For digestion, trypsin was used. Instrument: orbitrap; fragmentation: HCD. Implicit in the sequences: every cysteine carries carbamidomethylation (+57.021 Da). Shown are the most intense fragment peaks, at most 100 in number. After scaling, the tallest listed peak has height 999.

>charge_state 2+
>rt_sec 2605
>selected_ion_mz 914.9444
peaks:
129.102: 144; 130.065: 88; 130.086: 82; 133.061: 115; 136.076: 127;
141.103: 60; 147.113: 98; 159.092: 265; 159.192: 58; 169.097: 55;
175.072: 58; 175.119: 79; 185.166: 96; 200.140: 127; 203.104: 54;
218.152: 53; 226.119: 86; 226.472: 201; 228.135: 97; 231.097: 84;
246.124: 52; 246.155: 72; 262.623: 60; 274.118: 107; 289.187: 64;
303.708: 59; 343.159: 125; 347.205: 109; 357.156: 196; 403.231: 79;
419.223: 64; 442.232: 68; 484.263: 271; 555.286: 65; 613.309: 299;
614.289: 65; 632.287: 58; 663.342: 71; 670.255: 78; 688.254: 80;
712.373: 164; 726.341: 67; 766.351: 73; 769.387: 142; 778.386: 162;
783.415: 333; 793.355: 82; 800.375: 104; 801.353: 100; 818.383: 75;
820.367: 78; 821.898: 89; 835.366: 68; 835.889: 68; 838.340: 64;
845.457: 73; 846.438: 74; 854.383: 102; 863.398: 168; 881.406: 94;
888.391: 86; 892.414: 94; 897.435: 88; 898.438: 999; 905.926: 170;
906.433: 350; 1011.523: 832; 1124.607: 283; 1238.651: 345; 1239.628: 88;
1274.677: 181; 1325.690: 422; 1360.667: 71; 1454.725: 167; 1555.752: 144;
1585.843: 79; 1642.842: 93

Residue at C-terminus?
Arginine, symbol R.

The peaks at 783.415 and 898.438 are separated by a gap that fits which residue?
Difference 115.023, in line with aspartate (D) (residue mass 115.027).

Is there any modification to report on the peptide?
No modification to report.

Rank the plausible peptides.
1. WSTESNLIDAVEHTAR - 0.99

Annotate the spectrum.
159.092 W immonium
175.119 y1
200.140 int NL-CO
203.104 int TE-CO
228.135 int NL
231.097 int TE
246.124 a2
246.155 y2
274.118 b2
347.205 y3
357.156 b3-H2O
484.263 y4
613.309 y5
663.342 y12++
688.254 b6-NH3
712.373 y6
769.387 y14-H2O++
778.386 y14++
783.415 y7
801.353 b7-NH3
821.898 y15++
881.406 y8-NH3
898.438 y8
905.926 parent-H2O++
906.433 parent-NH3++
1011.523 y9
1124.607 y10
1238.651 y11
1325.690 y12
1454.725 y13
1555.752 y14

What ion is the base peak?
The ion y8 accounts for m/z 898.438: the last 8 residues (DAVEHTAR), charge 1+.